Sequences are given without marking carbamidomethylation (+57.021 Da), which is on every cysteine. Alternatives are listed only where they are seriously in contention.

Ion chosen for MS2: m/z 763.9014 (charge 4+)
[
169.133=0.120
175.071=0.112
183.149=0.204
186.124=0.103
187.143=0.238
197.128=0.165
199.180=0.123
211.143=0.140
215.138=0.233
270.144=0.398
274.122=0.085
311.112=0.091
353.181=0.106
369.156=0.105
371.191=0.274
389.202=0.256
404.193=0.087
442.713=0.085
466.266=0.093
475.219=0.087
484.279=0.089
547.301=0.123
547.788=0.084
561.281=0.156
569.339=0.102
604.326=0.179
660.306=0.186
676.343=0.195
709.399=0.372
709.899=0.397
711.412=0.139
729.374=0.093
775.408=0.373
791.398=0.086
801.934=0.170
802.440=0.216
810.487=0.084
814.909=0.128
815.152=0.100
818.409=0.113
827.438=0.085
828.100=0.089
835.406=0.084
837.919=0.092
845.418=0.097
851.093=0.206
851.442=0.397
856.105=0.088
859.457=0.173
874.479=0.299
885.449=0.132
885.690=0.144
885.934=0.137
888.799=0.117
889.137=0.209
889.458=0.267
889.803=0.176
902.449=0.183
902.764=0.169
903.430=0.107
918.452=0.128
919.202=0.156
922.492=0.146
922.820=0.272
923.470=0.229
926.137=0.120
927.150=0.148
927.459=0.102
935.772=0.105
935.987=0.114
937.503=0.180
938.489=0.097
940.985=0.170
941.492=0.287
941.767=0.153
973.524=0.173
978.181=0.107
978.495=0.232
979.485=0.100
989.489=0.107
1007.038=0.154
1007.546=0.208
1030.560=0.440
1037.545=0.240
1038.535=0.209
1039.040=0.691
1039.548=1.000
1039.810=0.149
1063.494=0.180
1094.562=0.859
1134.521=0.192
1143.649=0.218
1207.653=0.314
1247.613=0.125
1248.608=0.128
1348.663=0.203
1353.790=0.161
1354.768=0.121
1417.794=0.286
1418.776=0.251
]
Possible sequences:
  SSITLAW[+31.9898]GKPVYDGGAPIIGYVVEM[+15.9949]RPK, probability 0.70
  SSITLAW[+31.9898]GKPVYDGGAPIIGYVVEMRP[+15.9949]K, probability 0.15
Source protein: Titin (Ttn, A2ASS6); Position in protein: 20300-20327; Taxon: Mus musculus
Labelled peaks (best match): 547.301 = y(4); 676.343 = y(5); 775.408 = y(6); 874.479 = y(7); 1037.545 = y(8); 1094.562 = y(9); 547.788 = y(9)(2+); 1207.653 = y(10); 604.326 = y(10)(2+); 1417.794 = y(12); 709.399 = y(12)(2+); 801.934 = y(15)(2+); 859.457 = y(16)(2+); 940.985 = y(17)(2+); 1039.040 = y(19)(2+); 827.438 = y(22)(3+); 851.093 = y(23)(3+); 888.799 = y(24)(3+); 922.492 = y(25)(3+); 175.071 = b(2); 389.202 = b(4); 791.398 = b(7); 818.409 = b(16)(2+); 923.470 = b(18)(2+); 711.412 = y(6)-CH4SO; 810.487 = y(7)-CH4SO; 1030.560 = y(9)-CH4SO; 1143.649 = y(10)-CH4SO; 1353.790 = y(12)-CH4SO; 1007.038 = y(19)-CH4SO(2+); 270.144 = b(3)-H2O; 371.191 = b(4)-H2O; 484.279 = b(5)-H2O; 404.193 = int(W[+31.9898]GK); 475.219 = int(PVYD); 709.899 = y(12)(2+) isotope; 802.440 = y(15)(2+) isotope; 889.137 = y(24)(3+) isotope; 922.820 = y(25)(3+) isotope; 941.492 = y(17)(2+) isotope; 1007.546 = y(19)-CH4SO(2+) isotope; 1039.548 = y(19)(2+) isotope

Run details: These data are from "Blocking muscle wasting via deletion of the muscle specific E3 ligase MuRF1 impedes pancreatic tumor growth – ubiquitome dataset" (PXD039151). The sample material stems from Mus musculus. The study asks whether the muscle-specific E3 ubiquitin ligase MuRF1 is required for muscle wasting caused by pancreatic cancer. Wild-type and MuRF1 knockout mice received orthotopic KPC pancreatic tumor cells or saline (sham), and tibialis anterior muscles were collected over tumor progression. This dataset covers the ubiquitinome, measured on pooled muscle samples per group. Sample details: material: tibialis anterior muscle (pooled); extract: diGly (K-ε-GG) ubiquitin remnant peptide enrichment. Digestion enzyme: trypsin. The instrument was Orbitrap Fusion Lumos, and the fragmentation method was HCD.